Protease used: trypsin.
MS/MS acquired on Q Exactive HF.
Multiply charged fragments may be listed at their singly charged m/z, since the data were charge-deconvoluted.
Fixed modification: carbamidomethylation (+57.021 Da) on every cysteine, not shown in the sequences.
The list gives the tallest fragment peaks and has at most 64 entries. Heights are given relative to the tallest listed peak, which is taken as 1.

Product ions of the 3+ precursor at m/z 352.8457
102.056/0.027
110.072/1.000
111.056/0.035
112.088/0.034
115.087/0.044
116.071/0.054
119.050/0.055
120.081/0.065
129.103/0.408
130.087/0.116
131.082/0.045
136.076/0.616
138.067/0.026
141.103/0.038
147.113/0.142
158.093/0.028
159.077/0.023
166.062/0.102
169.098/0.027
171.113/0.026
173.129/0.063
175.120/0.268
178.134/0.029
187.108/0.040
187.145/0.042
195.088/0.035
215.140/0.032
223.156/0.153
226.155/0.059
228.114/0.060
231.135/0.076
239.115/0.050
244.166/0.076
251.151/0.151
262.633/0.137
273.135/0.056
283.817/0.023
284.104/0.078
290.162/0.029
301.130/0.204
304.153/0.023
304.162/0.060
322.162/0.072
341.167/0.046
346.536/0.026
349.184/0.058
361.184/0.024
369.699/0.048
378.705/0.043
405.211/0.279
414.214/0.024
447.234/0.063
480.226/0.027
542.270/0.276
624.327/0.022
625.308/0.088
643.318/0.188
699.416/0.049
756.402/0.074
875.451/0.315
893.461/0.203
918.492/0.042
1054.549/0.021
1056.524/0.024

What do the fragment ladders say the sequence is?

The 3+ precursor at m/z 352.8457 corresponds to a neutral mass of 1055.515 Da.

We read the y series from the C-terminus, starting from water plus a proton (19.018):
y1 175.120: +156.102 = R
y2 304.162: +129.042 = E
y3 405.211: +101.049 = T
y4 542.270: +137.059 = H
y5 643.318: +101.048 = T
y6 756.402: +113.084 = L/I
y7 893.461: +137.059 = H
Mass difference, last y ion to MH+: 163.06 = Y

b ladder, starting at 1.007 for a proton, read from the N-terminus:
b2 301.130: +300.123 = a gap, perhaps H + Y, or N + W
b3 414.214: +113.084 = L/I

With a calculated mass of 1055.515 Da, YHLTHTER is the matched peptide. The mass differences alone cannot distinguish L from I.

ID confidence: 99%
Peak assignments: 102.056: imm E, 110.072: imm H, 112.088: imm R-17, 136.076: imm Y, 158.093: y1-17, 175.120: y1, 187.145: LT-28 internal, 215.140: LT internal, 223.156: HL-28 internal, 239.115: TH internal, 251.151: HL internal, 262.633: y4-18^2+, 273.135: a2, 301.130: b2, 304.162: y2, 322.162: y5^2+, 369.699: y6-18^2+, 378.705: y6^2+, 405.211: y3, 414.214: b3, 447.234: y7^2+, 542.270: y4, 625.308: y5-18, 643.318: y5, 756.402: y6, 875.451: y7-18, 893.461: y7, 1056.524: precursor